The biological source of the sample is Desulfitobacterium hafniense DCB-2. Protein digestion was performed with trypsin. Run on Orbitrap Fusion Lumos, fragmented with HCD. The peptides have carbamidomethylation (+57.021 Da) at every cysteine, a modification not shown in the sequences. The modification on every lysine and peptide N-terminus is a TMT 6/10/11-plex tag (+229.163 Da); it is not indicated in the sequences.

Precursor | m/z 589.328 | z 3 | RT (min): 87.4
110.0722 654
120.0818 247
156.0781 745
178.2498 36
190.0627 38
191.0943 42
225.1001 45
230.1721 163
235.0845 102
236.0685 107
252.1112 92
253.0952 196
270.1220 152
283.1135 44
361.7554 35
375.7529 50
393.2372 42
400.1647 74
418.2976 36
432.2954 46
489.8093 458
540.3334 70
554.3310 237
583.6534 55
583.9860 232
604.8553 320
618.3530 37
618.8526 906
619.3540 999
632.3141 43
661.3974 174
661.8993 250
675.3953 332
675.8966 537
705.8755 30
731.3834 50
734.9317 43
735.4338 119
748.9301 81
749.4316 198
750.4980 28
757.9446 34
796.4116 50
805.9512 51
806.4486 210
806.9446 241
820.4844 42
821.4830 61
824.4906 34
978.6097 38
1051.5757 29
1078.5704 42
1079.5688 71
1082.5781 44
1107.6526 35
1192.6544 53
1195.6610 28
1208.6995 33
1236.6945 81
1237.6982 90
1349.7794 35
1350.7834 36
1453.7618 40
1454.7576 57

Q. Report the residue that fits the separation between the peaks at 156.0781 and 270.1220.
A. The peaks are 114.0439 apart, matching asparagine (N) with residue mass 114.0429.

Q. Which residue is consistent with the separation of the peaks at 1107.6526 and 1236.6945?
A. The observed gap, 129.0419, agrees with the residue mass of glutamate (E), 129.0426.

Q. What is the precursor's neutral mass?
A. 1764.962 Da, the result of (m/z minus 1.00728) times 3.

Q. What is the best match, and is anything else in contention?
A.
1. YKIDEELFNH [almost certain, 99%]

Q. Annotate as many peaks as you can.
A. {"imm. H": 110.0722, "imm. F": 120.0818, "y1": 156.0781, "whole tag": 230.1721, "y2-H2O": 252.1112, "y2-NH3": 253.0952, "y2": 270.1220, "b2(2+)": 375.7529, "b1": 393.2372, "y3-NH3": 400.1647, "b3(2+)": 432.2954, "b4(2+)": 489.8093, "b5(2+)": 554.3310, "precursor-NH3(3+)": 583.6534, "b6(2+)": 618.8526, "b6(2+)+i": 619.3540, "b7(2+)": 675.3953, "b7(2+)+i": 675.8966, "b8(2+)": 748.9301, "b2": 750.4980, "b9(2+)": 805.9512, "b4": 978.6097, "b5": 1107.6526, "a6": 1208.6995, "b6": 1236.6945, "b6+i": 1237.6982, "b7": 1349.7794, "b7+i": 1350.7834}

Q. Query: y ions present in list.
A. y1 and y2.

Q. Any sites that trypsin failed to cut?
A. 1 left uncut: after K2.

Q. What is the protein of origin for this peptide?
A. Transcriptional regulator, TetR family (Dhaf_2656, B8FW70), residues 203 to 212.

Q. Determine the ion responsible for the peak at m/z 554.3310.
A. m/z 554.3310 is labelled b5(2+), which refers to the first 5 residues (YKIDE), charge 2+.